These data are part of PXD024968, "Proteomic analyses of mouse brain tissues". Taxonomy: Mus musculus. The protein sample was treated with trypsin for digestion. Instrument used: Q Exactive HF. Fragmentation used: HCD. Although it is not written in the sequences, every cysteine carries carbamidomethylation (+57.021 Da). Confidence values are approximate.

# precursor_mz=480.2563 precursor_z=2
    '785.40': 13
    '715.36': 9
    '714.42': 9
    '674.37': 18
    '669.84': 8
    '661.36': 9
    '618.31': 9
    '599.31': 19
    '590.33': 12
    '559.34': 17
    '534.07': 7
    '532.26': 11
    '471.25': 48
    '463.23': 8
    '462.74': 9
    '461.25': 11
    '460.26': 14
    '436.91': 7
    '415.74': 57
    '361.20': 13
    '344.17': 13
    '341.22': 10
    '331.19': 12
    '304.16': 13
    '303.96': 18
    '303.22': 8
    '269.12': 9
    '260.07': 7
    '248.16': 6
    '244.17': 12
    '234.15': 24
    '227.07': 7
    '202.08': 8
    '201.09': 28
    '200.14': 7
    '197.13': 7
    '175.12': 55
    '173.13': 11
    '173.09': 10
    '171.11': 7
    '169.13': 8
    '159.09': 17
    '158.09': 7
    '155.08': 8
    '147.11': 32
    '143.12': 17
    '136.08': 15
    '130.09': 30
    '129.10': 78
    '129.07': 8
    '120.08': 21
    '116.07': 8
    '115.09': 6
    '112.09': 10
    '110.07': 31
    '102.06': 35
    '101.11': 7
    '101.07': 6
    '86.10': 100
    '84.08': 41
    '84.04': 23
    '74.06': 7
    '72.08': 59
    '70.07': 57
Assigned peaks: immonium V at 72.08, immonium E-H2O at 84.04, a1 at 102.06, immonium R-NH3 at 112.09, y1-NH3 at 158.09, immonium W at 159.09, y1 at 175.12, b2-NH3 at 269.12, y2-NH3 at 344.17, y2 at 361.20, y6(2+) at 415.74, y3 at 460.26, precursor-H2O(2+) at 471.25, y4 at 559.34, b5 at 599.31, y5 at 674.37, b6 at 785.40
Best hit: ERDVVWR [99%]
Mods: none
Formula: C42H66N14O12
Error: -0.4 ppm
Backbone bonds with an ion: 6 of 6
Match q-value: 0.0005
Protein match: Titin (Ttn, A2ASS6)
Residues: 13028-13034
Species: Mus musculus
Neutral mass: 958.498 Da
Order not fixed by the main ion series: none